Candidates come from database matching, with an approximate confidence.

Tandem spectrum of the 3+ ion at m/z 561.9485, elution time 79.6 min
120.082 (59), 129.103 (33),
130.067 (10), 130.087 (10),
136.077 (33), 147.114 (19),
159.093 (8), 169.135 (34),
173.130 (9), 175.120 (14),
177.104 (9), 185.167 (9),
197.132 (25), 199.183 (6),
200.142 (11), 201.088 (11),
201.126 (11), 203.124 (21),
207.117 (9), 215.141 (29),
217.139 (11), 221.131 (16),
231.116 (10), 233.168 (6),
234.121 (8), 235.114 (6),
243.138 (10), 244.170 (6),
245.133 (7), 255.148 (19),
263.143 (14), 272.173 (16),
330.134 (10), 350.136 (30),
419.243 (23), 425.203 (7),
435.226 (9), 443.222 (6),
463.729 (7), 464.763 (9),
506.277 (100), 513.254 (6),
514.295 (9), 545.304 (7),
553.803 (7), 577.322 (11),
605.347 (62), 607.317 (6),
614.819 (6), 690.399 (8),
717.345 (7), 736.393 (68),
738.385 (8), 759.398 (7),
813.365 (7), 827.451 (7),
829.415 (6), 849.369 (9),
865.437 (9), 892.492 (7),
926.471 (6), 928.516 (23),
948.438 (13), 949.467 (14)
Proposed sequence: EIAEEYGGVMVSFPR
Assignment confidence: 99%
Mods: none
Elemental formula: C75H114N18O24S
Monoisotopic mass: 1682.7974 Da
Precursor error: +15.6 ppm
Explained intensity: 55%
Backbone bonds with an ion: 9 of 14
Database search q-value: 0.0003
Protein match: Vigilin (HDLBP, Q00341)
Taxon: Homo sapiens
Precursor neutral mass: 1682.824 Da
Order taken from the database: E1-I2, A3-E4, E5-G8
Annotated peaks:
m/z 120.082: immonium F
m/z 136.077: immonium Y
m/z 175.120: y1
m/z 201.088: int AE
m/z 203.124: int VM-CO
m/z 215.141: a2
m/z 231.116: int VM
m/z 243.138: b2
m/z 245.133: y4-NH3 2+
m/z 255.148: y2-NH3
m/z 272.173: y2
m/z 330.134: int AEE
m/z 350.136: int EYG
m/z 419.243: y3
m/z 425.203: b4-H2O
m/z 443.222: b4
m/z 506.277: y4
m/z 605.347: y5
m/z 736.393: y6
m/z 849.369: b8
m/z 948.438: b9

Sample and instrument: Source organism: Homo sapiens. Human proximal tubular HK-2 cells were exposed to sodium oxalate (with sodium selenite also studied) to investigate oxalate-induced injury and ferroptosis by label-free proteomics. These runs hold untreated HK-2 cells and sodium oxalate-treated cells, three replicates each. Sample details: strain: HK-2; material: cells. Digestion protease: trypsin. Setup: Q Exactive, HCD.